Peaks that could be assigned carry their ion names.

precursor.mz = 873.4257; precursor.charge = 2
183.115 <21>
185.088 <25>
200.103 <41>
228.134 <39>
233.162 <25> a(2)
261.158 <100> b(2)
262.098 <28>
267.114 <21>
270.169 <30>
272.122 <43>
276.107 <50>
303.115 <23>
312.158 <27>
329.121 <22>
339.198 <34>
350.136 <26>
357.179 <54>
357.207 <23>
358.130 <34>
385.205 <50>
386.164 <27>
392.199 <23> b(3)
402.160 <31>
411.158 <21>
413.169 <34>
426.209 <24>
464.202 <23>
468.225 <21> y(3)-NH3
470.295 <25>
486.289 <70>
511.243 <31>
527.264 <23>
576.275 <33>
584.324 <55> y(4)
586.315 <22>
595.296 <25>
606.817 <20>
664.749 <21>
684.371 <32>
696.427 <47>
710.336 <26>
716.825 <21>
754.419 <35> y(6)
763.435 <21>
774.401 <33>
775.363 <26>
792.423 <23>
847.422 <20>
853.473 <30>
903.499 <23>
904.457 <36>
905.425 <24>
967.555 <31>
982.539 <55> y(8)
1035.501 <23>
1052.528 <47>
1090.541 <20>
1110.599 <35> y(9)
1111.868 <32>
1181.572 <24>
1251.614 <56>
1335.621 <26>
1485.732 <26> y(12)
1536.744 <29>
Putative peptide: LFMEDQEVAVVYFR [very likely]
Modified residues: none; Formula: C81H120N18O23S; Calculated mass: 1744.8494 Da; Bond coverage: 6 of 13; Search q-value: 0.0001; Protein: Glutathione synthetase (Gss, P46413); Protein's organism: Rattus norvegicus; Observed mass: 1744.837 Da; Residues whose order the peaks leave open: L1-F2, E4-D5, E7-V8, A9-V10, V11-R14

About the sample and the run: Origin (species): Rattus norvegicus. The study asks how donor age affects liver graft quality during normothermic ex vivo machine perfusion. Livers from 3- and 12-month-old rats were either perfused for 6 hours at 37 °C or kept in static cold storage as reference (6 per group). Liver tissue and bile after perfusion were analysed by label-free proteomics. Sample conditions: strain: Sprague-Dawley; material: liver tissue. Digestion protease: trypsin. For these measurements the instrument was impact II.